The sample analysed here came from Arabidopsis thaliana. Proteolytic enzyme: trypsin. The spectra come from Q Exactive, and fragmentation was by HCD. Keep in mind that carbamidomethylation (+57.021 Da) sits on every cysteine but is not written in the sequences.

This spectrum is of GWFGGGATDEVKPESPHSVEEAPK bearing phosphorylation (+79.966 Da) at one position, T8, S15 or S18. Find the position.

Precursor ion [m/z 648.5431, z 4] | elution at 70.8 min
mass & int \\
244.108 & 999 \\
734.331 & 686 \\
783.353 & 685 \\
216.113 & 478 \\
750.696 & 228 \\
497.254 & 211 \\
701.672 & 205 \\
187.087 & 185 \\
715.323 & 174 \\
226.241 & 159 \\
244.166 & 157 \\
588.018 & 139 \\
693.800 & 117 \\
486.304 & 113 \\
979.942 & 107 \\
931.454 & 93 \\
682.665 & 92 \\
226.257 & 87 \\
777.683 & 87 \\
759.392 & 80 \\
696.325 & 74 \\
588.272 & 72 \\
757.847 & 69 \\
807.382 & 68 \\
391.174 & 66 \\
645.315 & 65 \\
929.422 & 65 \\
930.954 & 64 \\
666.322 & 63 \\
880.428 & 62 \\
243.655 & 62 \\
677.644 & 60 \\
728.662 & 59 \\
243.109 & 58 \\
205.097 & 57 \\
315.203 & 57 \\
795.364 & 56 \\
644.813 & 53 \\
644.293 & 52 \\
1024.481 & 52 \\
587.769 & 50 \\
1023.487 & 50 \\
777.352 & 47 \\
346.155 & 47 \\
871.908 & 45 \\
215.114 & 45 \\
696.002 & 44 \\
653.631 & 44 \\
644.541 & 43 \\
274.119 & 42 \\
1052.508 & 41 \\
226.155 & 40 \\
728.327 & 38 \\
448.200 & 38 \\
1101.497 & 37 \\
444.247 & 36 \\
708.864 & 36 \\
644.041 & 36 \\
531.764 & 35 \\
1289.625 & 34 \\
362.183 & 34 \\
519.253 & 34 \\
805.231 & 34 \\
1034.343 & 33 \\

S15 carries the modification: GWFGGGATDEVKPES(+79.97)PHSVEEAPK. When tested against y9^2 at 497.254 and y7 at 759.392, the placement at S15 holds and the placement at S18 does not. Compatible with y12^2 at 693.800, y13^2 at 757.847 and y14^2 at 807.382: S15. Not compatible: T8.

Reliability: 99%
Peak annotations: 205.097 is int FG, 216.113 is a2, 226.155 is y2-18, 243.109 is int GGGA, 244.108 is b2, 244.166 is y2, 315.203 is y3, 391.174 is b3, 444.247 is y4, 448.200 is b4, 497.254 is y9^2, 531.764 is y10-98^2, 587.769 is y22^4, 644.041 is p-18^4, 644.293 is p-17^4, 644.541 is p-17^4 isotope, 644.813 is y12-98^2, 645.315 is y12-98^2 isotope, 653.631 is y17^3, 693.800 is y12^2, 696.325 is y19^3, 708.864 is y13-98^2, 715.323 is y20^3, 734.331 is b8, 757.847 is y13^2, 759.392 is y7, 783.353 is y22^3, 807.382 is y14^2, 871.908 is y15^2, 880.428 is y16-98^2, 929.422 is y16^2, 930.954 is y17-98^2, 931.454 is y17-98^2 isotope, 979.942 is y17^2, 1023.487 is y20-98^2